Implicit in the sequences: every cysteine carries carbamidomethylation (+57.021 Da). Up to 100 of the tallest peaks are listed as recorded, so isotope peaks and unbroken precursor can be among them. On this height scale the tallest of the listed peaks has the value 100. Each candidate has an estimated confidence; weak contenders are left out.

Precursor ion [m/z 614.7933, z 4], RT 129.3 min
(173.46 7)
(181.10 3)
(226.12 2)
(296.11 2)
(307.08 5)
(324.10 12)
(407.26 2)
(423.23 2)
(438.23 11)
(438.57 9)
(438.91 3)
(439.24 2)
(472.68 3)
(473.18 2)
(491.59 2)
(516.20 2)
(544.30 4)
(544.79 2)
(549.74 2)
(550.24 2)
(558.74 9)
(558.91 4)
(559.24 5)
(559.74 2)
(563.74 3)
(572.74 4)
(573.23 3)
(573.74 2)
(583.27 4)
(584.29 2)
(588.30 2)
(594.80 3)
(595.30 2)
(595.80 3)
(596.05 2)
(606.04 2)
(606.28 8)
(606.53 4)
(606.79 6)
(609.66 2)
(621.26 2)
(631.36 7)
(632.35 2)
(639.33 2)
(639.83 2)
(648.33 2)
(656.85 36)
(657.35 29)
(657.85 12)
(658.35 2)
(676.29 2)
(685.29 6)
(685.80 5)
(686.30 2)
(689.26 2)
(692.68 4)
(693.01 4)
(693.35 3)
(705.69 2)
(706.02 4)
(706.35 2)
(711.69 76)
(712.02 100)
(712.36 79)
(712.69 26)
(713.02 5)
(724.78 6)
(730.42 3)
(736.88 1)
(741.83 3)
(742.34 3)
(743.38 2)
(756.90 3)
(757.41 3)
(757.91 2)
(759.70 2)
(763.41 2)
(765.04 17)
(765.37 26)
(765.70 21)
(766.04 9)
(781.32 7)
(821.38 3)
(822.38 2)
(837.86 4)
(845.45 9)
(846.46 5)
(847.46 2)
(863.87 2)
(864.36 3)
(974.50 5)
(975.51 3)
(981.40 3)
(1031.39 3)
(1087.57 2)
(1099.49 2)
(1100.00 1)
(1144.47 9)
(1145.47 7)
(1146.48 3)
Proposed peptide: YCGYREDSIPQLEDVSHFLK
ID confidence: near certain, 99%
Also possible: none found
Mods: only the fixed ones; Error: -1.5 ppm; Intensity explained: 80%; Cleavages seen: 13 of 19; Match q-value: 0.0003; Species: Mus musculus; Order not shown by the fragments: Y4-D7, S16-H17, F18-K20
Marked peaks: int(PQ) at 226.12, a(2) at 296.11, b(2) at 324.10, y(3) at 407.26, y(7)++ at 423.23, y(11)+++ at 438.23, y(11)+++ 13C at 438.57, y(11)+++ 13C2 at 438.91, y(11)+++ 13C3 at 439.24, b(7)++ at 472.68, b(7)++ 13C at 473.18, b(8)++ at 516.20, y(9)++ at 544.30, b(9)-H2O++ at 563.74, b(9)++ at 572.74, int(PQLED) at 583.27, b(10)++ at 621.26, y(5) at 631.36, y(11)-NH3++ at 648.33, y(11)++ at 656.85, y(11)++ 13C at 657.35, y(11)++ 13C2 at 657.85, y(11)++ 13C3 at 658.35, b(11)-H2O++ at 676.29, b(11)++ at 685.29, b(11)++ 13C at 685.80, b(11)++ 13C2 at 686.30, y(17)+++ at 692.68, y(17)+++ 13C at 693.01, y(17)+++ 13C2 at 693.35, y(18)+++ at 711.69, y(18)+++ 13C at 712.02, y(18)+++ 13C2 at 712.36, y(18)+++ 13C3 at 712.69, y(6) at 730.42, b(12)++ at 741.83, y(13)++ at 756.90, y(13)++ 13C at 757.41, y(13)++ 13C2 at 757.91, y(19)+++ at 765.04, y(19)+++ 13C at 765.37, y(19)+++ 13C2 at 765.70, y(19)+++ 13C3 at 766.04, y(7) at 845.45, y(7) 13C at 846.46, y(7) 13C2 at 847.46, b(14)++ at 863.87, y(8) at 974.50, y(8) 13C at 975.51, b(8) at 1031.39, y(9) at 1087.57, b(9) at 1144.47, b(9) 13C at 1145.47, b(9) 13C2 at 1146.48

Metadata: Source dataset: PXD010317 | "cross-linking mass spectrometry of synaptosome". The sample was obtained from Mus musculus. Sample conditions: run type: fraction series; strain: C57BL/6; material: hippocampus; extract: synaptosome fraction; treatment: DSSO cross-linking; fraction: SCX fraction 18. Proteins were subjected to digestion with trypsin. For these measurements the instrument was LTQ Orbitrap Elite and fragmentation was done by CID.